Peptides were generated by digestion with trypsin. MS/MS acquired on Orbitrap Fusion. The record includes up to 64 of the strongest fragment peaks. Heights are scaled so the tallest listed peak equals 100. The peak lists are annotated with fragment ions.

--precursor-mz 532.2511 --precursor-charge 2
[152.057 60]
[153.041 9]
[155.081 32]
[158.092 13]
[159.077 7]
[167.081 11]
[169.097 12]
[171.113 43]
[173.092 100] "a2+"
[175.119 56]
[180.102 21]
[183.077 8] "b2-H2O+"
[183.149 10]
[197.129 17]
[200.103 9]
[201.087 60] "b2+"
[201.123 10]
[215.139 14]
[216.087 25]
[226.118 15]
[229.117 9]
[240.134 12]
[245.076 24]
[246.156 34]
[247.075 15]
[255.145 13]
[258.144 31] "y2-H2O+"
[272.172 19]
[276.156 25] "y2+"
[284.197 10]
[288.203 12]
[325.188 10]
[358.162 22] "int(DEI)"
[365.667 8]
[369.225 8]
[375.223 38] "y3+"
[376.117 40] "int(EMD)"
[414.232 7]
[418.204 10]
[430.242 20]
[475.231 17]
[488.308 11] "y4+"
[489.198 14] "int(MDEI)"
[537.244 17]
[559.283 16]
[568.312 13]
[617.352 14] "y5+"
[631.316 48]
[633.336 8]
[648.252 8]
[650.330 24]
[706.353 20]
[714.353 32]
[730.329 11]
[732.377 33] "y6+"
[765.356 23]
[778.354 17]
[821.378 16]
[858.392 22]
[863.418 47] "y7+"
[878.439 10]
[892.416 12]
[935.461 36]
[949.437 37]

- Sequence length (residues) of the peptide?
  9 amino acid residues.

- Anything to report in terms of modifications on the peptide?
  Modifications to report: none.

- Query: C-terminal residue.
  Residue: lysine (K).

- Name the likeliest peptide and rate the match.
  {"AEMDEIVEK": "high, 99%"}
Likely interfering peptide: IGADFEASPR (2+, m/z 531.76): b2+ 171.113, y1+ 175.119, y2+ 272.172, y4+ 430.242, y5+ 559.283, y6+ 706.353, y7+ 821.378, y8+ 892.416, y9+ 949.437